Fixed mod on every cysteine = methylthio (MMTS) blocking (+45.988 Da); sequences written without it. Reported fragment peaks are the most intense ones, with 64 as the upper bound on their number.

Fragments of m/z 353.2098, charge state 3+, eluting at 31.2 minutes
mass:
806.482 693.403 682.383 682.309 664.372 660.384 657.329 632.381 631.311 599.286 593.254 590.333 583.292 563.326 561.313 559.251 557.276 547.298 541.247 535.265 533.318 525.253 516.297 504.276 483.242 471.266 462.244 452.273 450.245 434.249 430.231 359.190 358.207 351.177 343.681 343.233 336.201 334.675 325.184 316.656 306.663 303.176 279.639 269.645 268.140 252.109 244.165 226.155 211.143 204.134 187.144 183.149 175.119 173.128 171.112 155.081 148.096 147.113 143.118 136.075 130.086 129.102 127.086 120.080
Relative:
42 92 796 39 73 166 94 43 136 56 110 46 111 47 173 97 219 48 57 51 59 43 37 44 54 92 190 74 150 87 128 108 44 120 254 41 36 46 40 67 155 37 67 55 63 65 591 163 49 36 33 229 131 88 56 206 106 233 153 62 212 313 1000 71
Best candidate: GPPINHVVPK, 99%
Mods: none
Elemental formula: C49H80N14O12
Calculated monoisotopic mass: 1056.6080 Da
Explained intensity: 46%
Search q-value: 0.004
Source protein: Uncharacterized protein (AXG93_3384s1030, A0A176WEW8)
Assignments:
m/z 127.086: a2
m/z 244.165: y2
m/z 129.102: y1-H2O
m/z 147.113: y1
m/z 130.086: y1-NH3
m/z 155.081: b2
m/z 462.244: int(PINH)
m/z 561.313: int(PINHV)
m/z 660.384: int(PINHVV)
m/z 226.155: y2-H2O
m/z 450.245: int(NHVV)
m/z 351.177: int(NHV)
m/z 693.403: y6
m/z 452.273: y8²⁺
m/z 599.286: b6-NH3
m/z 806.482: y7
m/z 343.233: y3
m/z 325.184: int(PIN)
m/z 336.201: int(HVV)

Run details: The sample derives from Marchantia polymorpha. Digestion enzyme: trypsin. MS/MS on Orbitrap Exploris 480, fragmentation by HCD.